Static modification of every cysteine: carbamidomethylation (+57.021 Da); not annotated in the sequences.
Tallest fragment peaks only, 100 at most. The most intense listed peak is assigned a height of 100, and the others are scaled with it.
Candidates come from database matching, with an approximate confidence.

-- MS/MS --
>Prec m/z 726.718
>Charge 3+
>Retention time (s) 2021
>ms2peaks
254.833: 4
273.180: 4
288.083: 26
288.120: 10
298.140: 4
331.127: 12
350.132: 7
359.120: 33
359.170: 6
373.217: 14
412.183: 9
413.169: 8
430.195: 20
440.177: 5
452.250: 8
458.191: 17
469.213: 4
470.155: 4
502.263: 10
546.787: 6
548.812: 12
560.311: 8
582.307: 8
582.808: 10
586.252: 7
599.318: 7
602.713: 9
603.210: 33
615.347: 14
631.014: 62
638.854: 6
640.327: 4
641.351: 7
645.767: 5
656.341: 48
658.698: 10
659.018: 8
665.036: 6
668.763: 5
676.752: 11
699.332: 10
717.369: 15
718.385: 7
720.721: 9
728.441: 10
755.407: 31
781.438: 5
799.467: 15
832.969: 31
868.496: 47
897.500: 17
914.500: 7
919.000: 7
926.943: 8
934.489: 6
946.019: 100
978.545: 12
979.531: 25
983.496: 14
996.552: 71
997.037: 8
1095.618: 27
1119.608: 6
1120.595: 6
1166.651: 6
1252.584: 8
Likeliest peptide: DATPEGLDRPLVDALLEPTR
P(correct): 99%
Next best: n/a
Modified residues: none
Intensity explained: 37%
Bond coverage: 10 of 19
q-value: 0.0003
From protein: Phosphoribosylformylglycinamidine cyclo-ligase (purM, Q1D8V5)
Position in protein: 207-226
Species: Myxococcus xanthus
Cleavage: one end was not made by the enzyme
Order not shown by the fragments: D1-A2, G6-V12, P18-R20
Interpreted peaks: y3 at 373.217; y4 at 502.263; y5 at 615.347; y6 at 728.441; y7 at 799.467; y8 at 914.500; y15 2+ at 832.969; y16 2+ at 897.500; y17 2+ at 946.019; y17 3+ at 631.014; y18 2+ at 996.552; b3 at 288.120; prec-H2O 3+ at 720.721

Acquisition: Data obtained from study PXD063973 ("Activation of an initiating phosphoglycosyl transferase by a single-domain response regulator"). Derived from Myxococcus xanthus DK 1622. Sample details: strain: DK1622 background; material: cells. The protease used was trypsin. Spectra were recorded on Orbitrap Exploris 480 using HCD fragmentation.